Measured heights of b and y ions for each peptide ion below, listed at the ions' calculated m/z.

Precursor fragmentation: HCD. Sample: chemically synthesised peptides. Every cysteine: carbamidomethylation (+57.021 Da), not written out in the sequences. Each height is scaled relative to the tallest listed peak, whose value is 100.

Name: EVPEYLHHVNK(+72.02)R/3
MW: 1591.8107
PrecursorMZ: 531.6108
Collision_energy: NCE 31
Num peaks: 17
175.119 26 y1
229.118 19 b2
363.206 19 y5++
431.736 22 y6++
488.278 14 y7++
489.278 35 y3
503.243 5 b8++
552.777 1 b9++
569.809 36 y8++
588.346 23 y4
634.331 31 y9++
682.857 100 y10++
725.405 37 y5
731.361 1 b6
862.464 17 y6
975.548 2 y7
1138.612 2 y8

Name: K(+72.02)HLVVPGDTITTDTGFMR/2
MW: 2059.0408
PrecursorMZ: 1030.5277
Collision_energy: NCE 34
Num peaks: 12
175.119 16 y1
338.182 84 b2
451.266 63 b3
550.335 36 b4
611.297 32 y5
649.403 18 b5
827.372 6 y7
1142.551 19 y10
1411.652 100 y13
1510.721 30 y14
1609.789 18 y15
1722.873 19 y16

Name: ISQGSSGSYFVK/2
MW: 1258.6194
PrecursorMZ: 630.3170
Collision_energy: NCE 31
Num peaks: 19
147.113 87 y1
201.123 70 b2
246.181 27 y2
386.203 11 b4
393.250 20 y3
394.203 3 y7++
437.719 1 y8++
466.230 1 y9++
473.235 2 b5
530.259 4 y10++
556.313 9 y4
573.775 17 y11++
643.345 14 y5
700.366 45 y6
787.398 23 y7
874.430 22 y8
931.452 100 y9
1059.510 18 y10
1146.543 23 y11

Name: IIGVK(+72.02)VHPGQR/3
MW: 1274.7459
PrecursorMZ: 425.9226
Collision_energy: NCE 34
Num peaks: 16
175.119 21 y1
227.175 6 b2
229.130 2 y4++
297.659 11 y5++
303.178 2 y2
347.193 1 y6++
360.199 8 y3
447.251 15 y7++
457.252 100 y4
496.785 3 y8++
525.296 14 y9++
581.838 2 y10++
594.311 61 y5
693.379 41 y6
893.495 25 y7
1049.585 2 y9

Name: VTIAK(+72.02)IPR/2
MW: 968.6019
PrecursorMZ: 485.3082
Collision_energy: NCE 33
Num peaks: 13
175.119 15 y1
201.123 24 b2
272.172 21 y2
293.190 2 y4++
314.207 3 b3
328.708 4 y5++
385.245 18 b4
385.250 18 y6++
385.256 18 y3
585.372 35 y4
656.409 100 y5
769.493 76 y6
870.541 29 y7